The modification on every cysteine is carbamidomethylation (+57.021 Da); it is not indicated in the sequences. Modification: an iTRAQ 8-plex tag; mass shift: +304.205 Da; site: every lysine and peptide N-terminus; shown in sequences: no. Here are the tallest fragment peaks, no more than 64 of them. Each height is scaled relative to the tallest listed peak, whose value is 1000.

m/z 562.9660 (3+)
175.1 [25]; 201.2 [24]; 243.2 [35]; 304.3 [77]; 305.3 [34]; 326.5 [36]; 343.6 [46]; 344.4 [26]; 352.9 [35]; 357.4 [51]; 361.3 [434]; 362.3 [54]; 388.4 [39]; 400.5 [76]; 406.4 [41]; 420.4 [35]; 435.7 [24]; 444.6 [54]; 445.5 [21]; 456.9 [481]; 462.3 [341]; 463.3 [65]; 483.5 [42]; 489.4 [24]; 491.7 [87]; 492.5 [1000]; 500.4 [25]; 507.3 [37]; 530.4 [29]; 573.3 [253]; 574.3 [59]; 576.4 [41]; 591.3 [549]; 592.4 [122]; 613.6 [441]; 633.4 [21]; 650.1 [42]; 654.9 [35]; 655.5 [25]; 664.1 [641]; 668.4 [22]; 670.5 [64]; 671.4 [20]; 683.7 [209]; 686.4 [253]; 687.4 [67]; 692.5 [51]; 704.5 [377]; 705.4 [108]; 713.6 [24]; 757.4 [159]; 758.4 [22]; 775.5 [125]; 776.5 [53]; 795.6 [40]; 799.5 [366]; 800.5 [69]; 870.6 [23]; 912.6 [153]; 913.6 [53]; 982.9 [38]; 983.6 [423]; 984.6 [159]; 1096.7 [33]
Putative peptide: TTYELALETGER
Estimated confidence: confident
Mods: only the fixed ones | Calculated monoisotopic mass: 1685.8779 Da | Mass error: -1.0 ppm | Explained intensity: 85% | Bonds covered: 11 of 11 | Neutral mass: 1685.876 Da
Peaks accounted for: b(6)^2 492.5, b(9)^2 664.1, y(5) 591.3, b(5)^2 456.9, b(8)^2 613.6, y(3) 361.3, b(6) 983.6, y(6) 704.5, b(4) 799.5, y(4) 462.3, y(6)-18 686.4, y(5)-18 573.3, b(10)-18^2 683.7, b(6) 13C 984.6, b(5) 912.6, y(7) 775.5, y(5) 13C 592.4, y(6) 13C 705.4, y(2) 304.3, b(4) 13C 800.5, y(4) 13C 463.3, b(3) 670.5, y(3) 13C 362.3, y(7) 13C 776.5, b(5) 13C 913.6, b(10)^2 692.5, b(1) 406.4, y(7)^2 388.4, b(2) 507.3, y(6)^2 352.9, b(7) 1096.7, y(1) 175.1, b(2)-18 489.4, y(8)-18 870.6, b(3) 13C 671.4

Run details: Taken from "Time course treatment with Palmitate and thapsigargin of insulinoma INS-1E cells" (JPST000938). The sample was taken from Rattus rattus. Recorded for this sample: material: INS-1E insulinoma cells; strain: INS-1E. Digested with trypsin. Mass spectrometer: LTQ Orbitrap Velos. Fragmentation method: CID. Expect fragment mass errors of up to 0.5 m/z.